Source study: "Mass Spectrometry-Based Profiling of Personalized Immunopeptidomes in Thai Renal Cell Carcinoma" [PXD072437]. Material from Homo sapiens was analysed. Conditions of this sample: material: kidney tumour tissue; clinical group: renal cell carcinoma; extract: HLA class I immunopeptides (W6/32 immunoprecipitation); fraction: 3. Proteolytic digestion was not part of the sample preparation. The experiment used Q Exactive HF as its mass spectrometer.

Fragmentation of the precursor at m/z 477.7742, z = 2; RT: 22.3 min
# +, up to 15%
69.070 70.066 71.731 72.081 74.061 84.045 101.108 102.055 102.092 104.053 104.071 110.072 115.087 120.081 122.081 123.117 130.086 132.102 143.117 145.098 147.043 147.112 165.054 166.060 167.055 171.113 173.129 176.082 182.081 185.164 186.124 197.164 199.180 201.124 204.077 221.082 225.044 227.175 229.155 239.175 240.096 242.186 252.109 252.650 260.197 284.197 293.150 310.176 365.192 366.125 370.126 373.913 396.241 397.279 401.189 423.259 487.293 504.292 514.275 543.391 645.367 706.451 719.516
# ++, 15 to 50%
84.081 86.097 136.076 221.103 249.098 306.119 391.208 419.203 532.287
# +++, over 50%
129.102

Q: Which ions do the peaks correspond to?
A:
419.203  b(4)
391.208  a(4)
84.081  immonium K-NH3
86.097  immonium L/I
306.119  b(3)
136.076  immonium Y
249.098  b(2)
221.103  a(2)
532.287  b(5)
182.081  y(1)
310.176  y(2)
284.197  internal-GII
110.072  immonium H
504.292  a(5)
242.186  internal-LK
84.045  a(1)
423.259  y(3)
227.175  internal-II
101.108  immonium K
293.150  y(2)-NH3
706.451  y(6)
171.113  internal-GI
199.180  internal-II-CO
397.279  internal-GIIL
514.275  b(5)-H2O
143.117  internal-GI-CO
645.367  b(6)
401.189  b(4)-H2O

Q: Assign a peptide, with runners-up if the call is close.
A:
1) (pyro)-QHGIILKY, near certain